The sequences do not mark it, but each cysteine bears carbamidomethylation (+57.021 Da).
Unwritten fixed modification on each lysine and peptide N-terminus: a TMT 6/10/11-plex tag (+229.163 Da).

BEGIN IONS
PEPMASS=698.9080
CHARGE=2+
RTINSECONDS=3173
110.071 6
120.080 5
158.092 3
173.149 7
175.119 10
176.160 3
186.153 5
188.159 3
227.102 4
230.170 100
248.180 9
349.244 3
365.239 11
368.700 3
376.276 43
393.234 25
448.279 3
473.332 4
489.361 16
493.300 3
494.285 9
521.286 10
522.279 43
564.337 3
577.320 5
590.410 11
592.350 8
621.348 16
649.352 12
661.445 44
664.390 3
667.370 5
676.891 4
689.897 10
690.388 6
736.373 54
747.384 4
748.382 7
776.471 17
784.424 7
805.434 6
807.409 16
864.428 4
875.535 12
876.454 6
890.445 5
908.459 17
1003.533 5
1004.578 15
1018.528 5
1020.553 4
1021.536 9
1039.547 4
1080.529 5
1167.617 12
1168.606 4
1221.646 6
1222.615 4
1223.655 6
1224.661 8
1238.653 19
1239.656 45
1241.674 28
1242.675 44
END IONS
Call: YEVDATLK - near certain
Modified residues: only the fixed ones
Monoisotopic mass: 1395.8015 Da
Mass error: -0.1 ppm
Backbone bonds with an ion: 7 of 7
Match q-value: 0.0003
Cleavage: one end was not made by the enzyme
Order not shown by the fragments: none
Annotated peaks: 376.276 y1; 489.361 y2; 590.410 y3; 661.445 y4; 776.471 y5; 875.535 y6; 1004.578 y7; 393.234 b1; 522.279 b2; 621.348 b3; 736.373 b4; 807.409 b5; 908.459 b6; 1021.536 b7; 890.445 b6-H2O; 1003.533 b7-H2O; 365.239 a1; 494.285 a2; 689.897 parent-H2O^2; 230.170 tag ion

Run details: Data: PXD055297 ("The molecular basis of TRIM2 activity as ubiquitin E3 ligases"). Species in the dataset: Homo sapiens and Mus musculus. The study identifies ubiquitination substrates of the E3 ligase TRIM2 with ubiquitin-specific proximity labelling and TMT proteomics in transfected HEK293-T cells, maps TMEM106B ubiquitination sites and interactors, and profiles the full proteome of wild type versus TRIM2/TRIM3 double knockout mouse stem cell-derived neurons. Recorded for this sample: method: TMT isobaric labelling, high pH reversed-phase fractionation, nanoLC-MS/MS DDA; fraction: fraction 10. Protease used: trypsin. Fragmentation was carried out by HCD.